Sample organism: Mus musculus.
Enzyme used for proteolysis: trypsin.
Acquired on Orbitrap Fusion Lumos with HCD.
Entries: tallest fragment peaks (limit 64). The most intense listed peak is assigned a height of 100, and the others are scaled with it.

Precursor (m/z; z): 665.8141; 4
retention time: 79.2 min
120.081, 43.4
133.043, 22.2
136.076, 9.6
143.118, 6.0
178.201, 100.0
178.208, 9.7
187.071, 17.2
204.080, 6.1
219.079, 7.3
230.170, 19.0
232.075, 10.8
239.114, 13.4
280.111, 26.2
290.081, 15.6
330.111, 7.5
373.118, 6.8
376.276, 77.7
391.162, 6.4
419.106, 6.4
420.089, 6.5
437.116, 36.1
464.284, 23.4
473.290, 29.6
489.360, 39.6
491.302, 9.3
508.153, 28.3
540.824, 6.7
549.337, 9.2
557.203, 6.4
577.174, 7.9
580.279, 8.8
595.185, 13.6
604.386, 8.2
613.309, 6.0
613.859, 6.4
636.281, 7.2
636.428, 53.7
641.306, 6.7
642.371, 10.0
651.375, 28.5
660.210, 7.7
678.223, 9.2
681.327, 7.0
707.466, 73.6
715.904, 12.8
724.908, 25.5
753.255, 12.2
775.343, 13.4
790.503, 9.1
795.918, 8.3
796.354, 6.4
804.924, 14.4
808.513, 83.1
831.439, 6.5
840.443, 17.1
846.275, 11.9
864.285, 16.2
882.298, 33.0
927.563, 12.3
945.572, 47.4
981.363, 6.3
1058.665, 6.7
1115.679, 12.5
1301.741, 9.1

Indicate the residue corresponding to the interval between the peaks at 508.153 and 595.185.
The residue mass of serine (S) is 87.032, which matches the gap of 87.032.

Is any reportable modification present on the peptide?
Yes, it has carbamidomethylation on C1, oxidation on M3, carbamidomethylation on C11 and a TMT 6/10/11-plex tag on K22.

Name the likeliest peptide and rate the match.
1. C[Carbamidomethyl]EM[Oxidation]ASTGEVAC[Carbamidomethyl]FGEGIHTAFLK[TMT6plex] | high, 99%

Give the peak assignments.
y1	376.28
y2	489.36
y3	636.43
y4	707.47
y5	808.51
y6	945.57
y6++	473.29
y7	1058.67
y8	1115.68
y10	1301.74
y10++	651.38
y11++	724.91
y12++	804.92
y13++	840.44
b2	290.08
b3	437.12
b4	508.15
b5	595.19
b7	753.26
b8	882.30
b9	981.36
y5-H2O	790.50
y6-H2O	927.56
y6-H2O++	464.28
y8-H2O++	549.34
y9-H2O++	613.86
y10-H2O++	642.37
y11-H2O++	715.90
y12-H2O++	795.92
y13-H2O++	831.44
b3-CH4SO	373.12
b3-H2O	419.11
b5-H2O	577.17
b6-H2O	678.22
b8-H2O	864.29
a1	133.04
int(GE)	187.07
int(AC[Carbamidomethyl]-CO)	204.08
int(M[Oxidation]A)	219.08
int(AC[Carbamidomethyl])	232.08
int(HT)	239.11
int(FGEG)	391.16
imm. F	120.08
intact tag	230.17

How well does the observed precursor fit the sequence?
We calculate m/z 665.8144, so the error is -0.4 ppm.

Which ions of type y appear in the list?
y1, y2, y3, y4, y5, y6, y7, y8, y10, y11, y12 and y13.